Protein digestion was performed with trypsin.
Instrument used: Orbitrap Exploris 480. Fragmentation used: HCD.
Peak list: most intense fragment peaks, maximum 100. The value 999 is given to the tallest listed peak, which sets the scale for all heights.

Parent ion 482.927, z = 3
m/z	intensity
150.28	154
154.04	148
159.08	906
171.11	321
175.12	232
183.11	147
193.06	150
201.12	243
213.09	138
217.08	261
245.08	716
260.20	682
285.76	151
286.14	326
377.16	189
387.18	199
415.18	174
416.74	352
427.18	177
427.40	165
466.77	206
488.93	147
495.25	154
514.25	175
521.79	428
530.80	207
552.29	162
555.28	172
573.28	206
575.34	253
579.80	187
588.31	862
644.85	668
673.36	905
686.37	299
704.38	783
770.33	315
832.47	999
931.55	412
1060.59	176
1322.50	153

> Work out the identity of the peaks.
260.20 -> y2+, 575.34 -> y5+, 704.38 -> y6+, 832.47 -> y7+, 416.74 -> y7++, 931.55 -> y8+, 1060.59 -> y9+, 530.80 -> y9++, 588.31 -> y10++, 644.85 -> y11++, 673.36 -> y12++, 159.08 -> b2+, 387.18 -> b4+, 686.37 -> y6-H2O+, 521.79 -> y9-H2O++, 579.80 -> y10-NH3++, 171.11 -> internal-GL, 217.08 -> internal-ES, 245.08 -> internal-DE, 286.14 -> internal-GLD, 415.18 -> internal-GLDE

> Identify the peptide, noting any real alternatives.
#1 TGLDEVKEESVLK (prob. 99%)

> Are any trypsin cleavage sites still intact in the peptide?
1, namely after K7.

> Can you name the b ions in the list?
b2 and b4.

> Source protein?
Neurofilament protein (NF220, Q25388, Doryteuthis pealeii), residues 544 to 556.